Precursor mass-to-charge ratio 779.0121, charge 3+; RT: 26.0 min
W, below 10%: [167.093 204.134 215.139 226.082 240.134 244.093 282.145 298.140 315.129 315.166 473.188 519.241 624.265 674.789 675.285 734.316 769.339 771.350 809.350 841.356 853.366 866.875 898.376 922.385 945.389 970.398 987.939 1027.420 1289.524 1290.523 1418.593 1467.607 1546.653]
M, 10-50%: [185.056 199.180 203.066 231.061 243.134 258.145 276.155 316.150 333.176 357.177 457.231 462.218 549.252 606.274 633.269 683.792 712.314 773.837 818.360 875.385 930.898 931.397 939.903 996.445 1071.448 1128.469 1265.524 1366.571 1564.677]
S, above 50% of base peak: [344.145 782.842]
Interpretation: DDIIENAPTTH(cam)TEEYSGEEK
Estimated confidence: 25%
Other candidates: DDIIENAPTTHTEEYSGEEK(cam), probability 20%; DDIIENAPTTHTE(cam)EYSGEEK, probability 10%; DDIIENAPTTHTEE(cam)YSGEEK, probability 10%
The doubt is over which residue is modified.
Measured neutral mass: 2334.014 Da
Identified fragments under the best match:
| m/z | ion |
|---|---|
| 782.842 | y13^2 |
| 344.145 | b3 |
| 939.903 | y16^2 |
| 231.061 | b2 |
| 931.397 | y16-NH3^2 |
| 818.360 | y14^2 |
| 1265.524 | y10 |
| 1564.677 | y13 |
| 996.445 | y17^2 |
| 875.385 | y15^2 |
| 930.898 | y16-H2O^2 |
| 316.150 | a3 |
| 258.145 | y2-H2O |
| 773.837 | y13-H2O^2 |
| 1071.448 | y9 |
| 276.155 | y2 |
| 243.134 | internal-IE |
| 549.252 | y5 |
| 712.314 | y6 |
| 203.066 | a2 |
| 357.177 | internal-IEN |
| 633.269 | y10^2 |
| 462.218 | y4 |
| 1366.571 | y11 |
| 683.792 | y11^2 |
| 457.231 | b4 |
| 866.875 | y15-NH3^2 |
| 841.356 | y7 |
| 215.139 | internal-IE-CO |
| 244.093 | internal-EN |
| 809.350 | y14-H2O^2 |
| 734.316 | y12^2 |
| 771.350 | b7 |
| 315.129 | internal-ENA |
| 970.398 | y8 |
| 675.285 | y11-NH3^2 |
| 226.082 | internal-EN-H2O |
| 1546.653 | y13-H2O |
| 624.265 | y10-H2O^2 |
| 674.789 | y11-H2O^2 |
| 987.939 | y17-NH3^2 |

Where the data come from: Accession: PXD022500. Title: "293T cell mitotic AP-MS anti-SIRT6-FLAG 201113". The sample analysed here came from Homo sapiens. Conditions of this sample: strain: HEK293T; material: cells; treatment: paclitaxel (mitotic arrest); time: mitosis; medium: DMEM with 10% fetal bovine serum; extract: anti-FLAG immunoprecipitation, in-gel digest. Proteolysis: trypsin. Instrument = Q Exactive HF; fragmentation = HCD.